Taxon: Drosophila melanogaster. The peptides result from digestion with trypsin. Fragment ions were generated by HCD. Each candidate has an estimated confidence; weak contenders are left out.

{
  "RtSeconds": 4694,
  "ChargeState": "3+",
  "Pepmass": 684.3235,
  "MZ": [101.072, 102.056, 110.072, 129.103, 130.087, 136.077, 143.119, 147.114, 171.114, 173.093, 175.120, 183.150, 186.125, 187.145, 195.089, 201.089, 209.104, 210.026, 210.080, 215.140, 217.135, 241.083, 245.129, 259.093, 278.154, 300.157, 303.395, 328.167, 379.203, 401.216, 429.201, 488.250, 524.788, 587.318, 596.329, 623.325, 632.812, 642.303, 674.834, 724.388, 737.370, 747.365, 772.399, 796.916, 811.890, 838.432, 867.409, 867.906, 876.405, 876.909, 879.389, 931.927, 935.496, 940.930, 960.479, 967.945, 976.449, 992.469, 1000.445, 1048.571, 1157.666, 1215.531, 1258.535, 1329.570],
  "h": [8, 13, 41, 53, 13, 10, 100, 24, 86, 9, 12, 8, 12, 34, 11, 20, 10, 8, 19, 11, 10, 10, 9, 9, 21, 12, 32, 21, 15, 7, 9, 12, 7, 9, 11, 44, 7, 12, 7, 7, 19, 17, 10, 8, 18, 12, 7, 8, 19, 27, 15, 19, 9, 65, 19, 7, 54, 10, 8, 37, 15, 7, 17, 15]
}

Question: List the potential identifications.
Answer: VAEEEQTRQNENPFTMK
Assignment confidence: 99%
Other candidates: n/a

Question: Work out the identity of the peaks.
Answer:
y1: 147.11
y2: 278.15
y3: 379.20
y5: 623.33
y6: 737.37
y10^2: 632.81
y12^2: 747.37
y13^2: 811.89
y14^2: 876.41
y15^2: 940.93
y16^2: 976.45
b2: 171.11
b3: 300.16
b4: 429.20
y1-H2O: 129.10
y1-NH3: 130.09
y14-H2O^2: 867.41
y15-H2O^2: 931.93
y16-NH3^2: 967.95
a2: 143.12
internal AE-CO: 173.09
internal AE: 201.09
internal PF-CO: 217.14
internal EE-H2O: 241.08
internal PF: 245.13
internal EE: 259.09
immonium Q: 101.07
immonium E: 102.06
y14-H2O^2 iso1: 867.91
y14^2 iso1: 876.91

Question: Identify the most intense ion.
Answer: That's a2 at m/z 143.119, in other words the first 2 residues (VA), charge 1+, minus CO.

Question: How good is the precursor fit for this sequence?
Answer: The m/z should be 684.3215 in theory, so the error is +3.0 ppm.

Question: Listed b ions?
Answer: b2, b3 and b4.

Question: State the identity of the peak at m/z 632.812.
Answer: At m/z 632.812: y10^2, corresponding to the last 10 residues (RQNENPFTMK), charge 2+.